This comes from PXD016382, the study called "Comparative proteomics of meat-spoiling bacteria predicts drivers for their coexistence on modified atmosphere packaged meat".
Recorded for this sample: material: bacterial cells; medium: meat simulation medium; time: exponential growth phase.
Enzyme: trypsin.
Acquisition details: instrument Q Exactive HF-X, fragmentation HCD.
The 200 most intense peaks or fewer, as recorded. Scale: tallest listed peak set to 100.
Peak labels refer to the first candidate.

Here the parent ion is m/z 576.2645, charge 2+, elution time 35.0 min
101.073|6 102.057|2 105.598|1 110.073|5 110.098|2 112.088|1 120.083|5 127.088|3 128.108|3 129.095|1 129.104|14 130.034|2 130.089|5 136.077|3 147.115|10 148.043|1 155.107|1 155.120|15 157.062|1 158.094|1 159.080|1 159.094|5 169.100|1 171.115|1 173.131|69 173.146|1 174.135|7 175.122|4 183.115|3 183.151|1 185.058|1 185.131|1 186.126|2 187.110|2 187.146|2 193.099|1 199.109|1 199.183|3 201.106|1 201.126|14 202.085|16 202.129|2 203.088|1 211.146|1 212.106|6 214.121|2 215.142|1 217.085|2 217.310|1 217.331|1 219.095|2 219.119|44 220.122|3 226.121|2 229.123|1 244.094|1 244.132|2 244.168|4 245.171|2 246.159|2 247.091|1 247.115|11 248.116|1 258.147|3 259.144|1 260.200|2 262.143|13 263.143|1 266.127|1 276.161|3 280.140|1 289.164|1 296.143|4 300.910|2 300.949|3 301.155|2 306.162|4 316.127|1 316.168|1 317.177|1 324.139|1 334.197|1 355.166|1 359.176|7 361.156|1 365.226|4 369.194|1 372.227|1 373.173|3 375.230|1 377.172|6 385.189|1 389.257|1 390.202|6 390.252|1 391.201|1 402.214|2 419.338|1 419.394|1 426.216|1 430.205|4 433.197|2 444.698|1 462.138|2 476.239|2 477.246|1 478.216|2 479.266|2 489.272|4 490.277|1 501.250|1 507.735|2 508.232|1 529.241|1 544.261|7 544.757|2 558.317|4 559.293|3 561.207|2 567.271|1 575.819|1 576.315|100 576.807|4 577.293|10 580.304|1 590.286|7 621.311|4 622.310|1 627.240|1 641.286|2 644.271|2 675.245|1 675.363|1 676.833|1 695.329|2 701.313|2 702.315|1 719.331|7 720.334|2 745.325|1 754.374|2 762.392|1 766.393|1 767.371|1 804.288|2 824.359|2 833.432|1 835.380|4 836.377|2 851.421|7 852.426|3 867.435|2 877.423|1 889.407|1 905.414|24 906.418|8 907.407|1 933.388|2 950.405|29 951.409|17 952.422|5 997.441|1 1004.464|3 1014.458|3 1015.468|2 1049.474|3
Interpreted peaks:
* 147.12 = y1
* 262.14 = y2
* 377.17 = y3
* 476.24 = y4
* 590.29 = y5
* 719.33 = y6
* 905.41 = y7
* 247.12 = b2
* 433.20 = b3
* 129.10 = y1-H2O
* 130.09 = y1-NH3
* 244.13 = y2-H2O
* 701.31 = y6-H2O
* 444.70 = y7-NH3²⁺
* 183.12 = b2-CH4SO
* 369.19 = b3-CH4SO
* 219.12 = a2
* 544.26 = precursor-CH4SO²⁺
* 102.06 = imm. E
* 159.09 = imm. W
* 220.12 = a2 iso1
* 248.12 = b2 iso1
* 477.25 = y4 iso1
* 702.32 = y6-H2O iso1
* 720.33 = y6 iso1
* 906.42 = y7 iso1
Peptide call: M(ox)VWENVDDK
How sure: 0.99
Alternatives: -
PTMs: oxidation on M1
Chemical formula: C49H74N12O18S
Matched intensity: 25%
Bonds covered: 7 of 8
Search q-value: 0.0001
Source protein: Teichoic acid ABC transporter ATP-binding protein (CNY62_01045, A0A1D2LZJ6)
Location: 342-350
Order not shown by the fragments: M1-V2
Further peaks fit a co-eluting peptide: SNVPLYSDEK (2+), giving b2 202.09, y2 276.16, b3 301.16, y5 641.29, y6 754.37, y7 851.42